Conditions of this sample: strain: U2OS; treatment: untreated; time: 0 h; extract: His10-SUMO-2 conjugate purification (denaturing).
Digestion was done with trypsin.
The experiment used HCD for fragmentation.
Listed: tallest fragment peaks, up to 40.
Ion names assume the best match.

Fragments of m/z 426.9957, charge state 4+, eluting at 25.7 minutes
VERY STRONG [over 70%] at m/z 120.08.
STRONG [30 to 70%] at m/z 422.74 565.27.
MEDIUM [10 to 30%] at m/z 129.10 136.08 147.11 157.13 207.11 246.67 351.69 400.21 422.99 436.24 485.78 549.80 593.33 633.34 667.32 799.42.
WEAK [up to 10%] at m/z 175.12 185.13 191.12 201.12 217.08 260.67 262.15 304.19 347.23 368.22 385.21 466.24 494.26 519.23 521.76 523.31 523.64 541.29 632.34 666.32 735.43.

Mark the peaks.
y_1 +R 175.12, y_2 +S 262.15, y_7 2+ 436.24, y_8 2+ +V 485.78, y_9 2+ +Q 549.80, y_10 2+ +S 593.33, y_13 3+ +RLL 523.31, b_4 2+ 260.67, b_5 2+ +S 304.19, b_6 +Q 735.43, b_6 2+ 368.22, y_9-NH3 2+ 541.29, precursor-NH3 4+ 422.74, precursor-NH3 4+ isotope 422.99

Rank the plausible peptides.
HRLLSQVVRPQESR [99%]

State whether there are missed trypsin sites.
The enzyme failed to cut after R2, giving a count of 1.

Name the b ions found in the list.
b4, b5 and b6.

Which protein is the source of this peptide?
Zinc finger CCCH domain-containing protein 13 (ZC3H13, Q5T200), residues 861 to 874.

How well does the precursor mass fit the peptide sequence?
Calculated m/z: 426.9959; error: -0.4 ppm.